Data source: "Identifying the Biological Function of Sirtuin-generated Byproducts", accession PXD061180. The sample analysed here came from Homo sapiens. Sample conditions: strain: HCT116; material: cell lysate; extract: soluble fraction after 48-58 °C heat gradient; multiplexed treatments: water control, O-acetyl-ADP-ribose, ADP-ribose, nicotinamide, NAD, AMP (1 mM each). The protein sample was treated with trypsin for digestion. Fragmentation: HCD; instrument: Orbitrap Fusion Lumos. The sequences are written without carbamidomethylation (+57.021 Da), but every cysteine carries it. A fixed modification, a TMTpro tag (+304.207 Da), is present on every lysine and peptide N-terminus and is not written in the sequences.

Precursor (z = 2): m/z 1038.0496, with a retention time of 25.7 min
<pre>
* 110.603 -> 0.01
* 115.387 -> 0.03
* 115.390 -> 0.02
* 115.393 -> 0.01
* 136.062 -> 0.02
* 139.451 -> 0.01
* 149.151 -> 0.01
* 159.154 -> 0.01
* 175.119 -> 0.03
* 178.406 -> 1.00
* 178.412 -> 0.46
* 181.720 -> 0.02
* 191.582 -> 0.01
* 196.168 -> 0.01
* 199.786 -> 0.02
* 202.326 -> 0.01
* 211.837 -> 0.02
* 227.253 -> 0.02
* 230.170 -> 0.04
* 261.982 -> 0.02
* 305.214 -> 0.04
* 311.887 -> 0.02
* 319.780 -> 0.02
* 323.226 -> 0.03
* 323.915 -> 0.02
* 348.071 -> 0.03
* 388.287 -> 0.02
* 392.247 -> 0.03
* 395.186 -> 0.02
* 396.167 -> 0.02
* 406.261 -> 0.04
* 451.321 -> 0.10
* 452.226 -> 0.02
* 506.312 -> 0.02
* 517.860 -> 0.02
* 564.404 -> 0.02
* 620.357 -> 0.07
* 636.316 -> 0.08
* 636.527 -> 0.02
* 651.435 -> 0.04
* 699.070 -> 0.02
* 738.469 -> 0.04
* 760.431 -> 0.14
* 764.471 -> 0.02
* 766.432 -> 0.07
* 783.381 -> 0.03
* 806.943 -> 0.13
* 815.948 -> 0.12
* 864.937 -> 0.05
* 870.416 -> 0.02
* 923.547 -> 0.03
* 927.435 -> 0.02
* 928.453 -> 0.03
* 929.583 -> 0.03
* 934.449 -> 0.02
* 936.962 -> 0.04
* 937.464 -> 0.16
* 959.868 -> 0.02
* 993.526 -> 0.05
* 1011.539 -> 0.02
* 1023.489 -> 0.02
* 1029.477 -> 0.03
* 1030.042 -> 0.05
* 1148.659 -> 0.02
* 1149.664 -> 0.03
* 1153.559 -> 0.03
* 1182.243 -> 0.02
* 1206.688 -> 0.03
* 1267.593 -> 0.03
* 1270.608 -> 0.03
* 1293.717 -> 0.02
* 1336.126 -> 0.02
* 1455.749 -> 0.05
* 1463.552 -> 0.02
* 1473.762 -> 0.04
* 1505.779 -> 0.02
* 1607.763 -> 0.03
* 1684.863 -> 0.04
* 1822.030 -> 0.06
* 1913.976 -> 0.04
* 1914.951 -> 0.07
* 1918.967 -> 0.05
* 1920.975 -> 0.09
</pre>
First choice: SEDFSGPQNASSLK [0.90]
Mass error: +0.9 ppm; Cleavages seen: 10 of 13; Protein match: Calpastatin (CAST, P20810); Taxon: Homo sapiens; Measured neutral mass: 2074.085 Da; Order not shown by the fragments: E2-D3, P7-Q8, N9-A10
Assigned peaks: 451.321 y1, 636.316 b3, 651.435 y3, 305.214 tag ion, 738.469 y4, 783.381 b4, 1149.664 y8 M+1, 392.247 b1, 1607.763 b13-NH3, 923.547 y6, 1148.659 y8, 927.435 b6, 870.416 b5, 564.404 y2